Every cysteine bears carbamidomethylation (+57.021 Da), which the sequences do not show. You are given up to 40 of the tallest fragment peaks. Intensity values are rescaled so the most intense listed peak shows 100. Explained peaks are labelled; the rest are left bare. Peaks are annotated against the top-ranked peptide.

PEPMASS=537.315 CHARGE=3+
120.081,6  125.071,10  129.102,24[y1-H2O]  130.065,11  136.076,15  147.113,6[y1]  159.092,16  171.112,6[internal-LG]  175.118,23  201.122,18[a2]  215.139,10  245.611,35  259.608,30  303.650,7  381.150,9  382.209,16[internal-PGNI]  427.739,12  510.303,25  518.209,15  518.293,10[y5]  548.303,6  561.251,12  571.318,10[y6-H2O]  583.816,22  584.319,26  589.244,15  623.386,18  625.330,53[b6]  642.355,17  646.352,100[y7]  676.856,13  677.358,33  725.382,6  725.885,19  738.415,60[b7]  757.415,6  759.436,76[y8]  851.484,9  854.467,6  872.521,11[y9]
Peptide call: DIKPGNILLGANGTVK, 0.90
Share of listed intensity explained: 47%
Backbone bonds with an ion: 6 of 15
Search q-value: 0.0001
Source protein: non-specific serine/threonine protein kinase (RAM_04045, A0A9R0NRK0)
Position in protein: 140-155
Protein's organism: Amycolatopsis mediterranei
Order taken from the database: D1-N6, G10-A11, N12-V15

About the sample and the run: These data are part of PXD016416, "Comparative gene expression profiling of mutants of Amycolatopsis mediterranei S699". Biological source: Amycolatopsis mediterranei S699. Proteins were cut into peptides with trypsin. Instrument | Q Exactive.